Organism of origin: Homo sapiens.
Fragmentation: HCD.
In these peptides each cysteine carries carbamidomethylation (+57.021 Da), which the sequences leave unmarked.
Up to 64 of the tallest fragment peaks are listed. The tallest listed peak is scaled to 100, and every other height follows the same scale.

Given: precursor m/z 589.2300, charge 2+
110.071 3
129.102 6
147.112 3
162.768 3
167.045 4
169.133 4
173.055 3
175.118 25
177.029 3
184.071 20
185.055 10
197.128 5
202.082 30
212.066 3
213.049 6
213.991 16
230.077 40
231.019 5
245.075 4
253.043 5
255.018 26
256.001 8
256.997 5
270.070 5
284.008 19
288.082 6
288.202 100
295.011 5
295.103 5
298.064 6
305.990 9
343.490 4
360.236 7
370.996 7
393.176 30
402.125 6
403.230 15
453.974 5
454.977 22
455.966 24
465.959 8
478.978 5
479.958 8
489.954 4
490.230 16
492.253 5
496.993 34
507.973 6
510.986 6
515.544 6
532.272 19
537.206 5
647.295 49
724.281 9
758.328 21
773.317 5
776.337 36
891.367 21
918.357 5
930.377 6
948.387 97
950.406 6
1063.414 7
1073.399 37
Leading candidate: NDGDEDEDIR
Probability: 99%
Modified residues: none
Elemental formula: C44H68N14O24
Calculated mass: 1176.4531 Da
Intensity explained: 53%
Cleavages seen: 9 of 9
Protein: Neuroligin-3 (NLGN3, Q9NZ94)
Residues: 186-195
Matched peaks: 173.055 (int. DG); 175.118 (y1); 202.082 (a2); 212.066 (b2-18); 213.049 (b2-17); 230.077 (b2); 245.075 (int. DE); 270.070 (b3-17); 288.082 (int. DGD); 288.202 (y2); 402.125 (b4); 403.230 (y3); 532.272 (y4); 647.295 (y5); 758.328 (y6-18); 776.337 (y6); 891.367 (y7); 930.377 (y8-18); 948.387 (y8); 1063.414 (y9)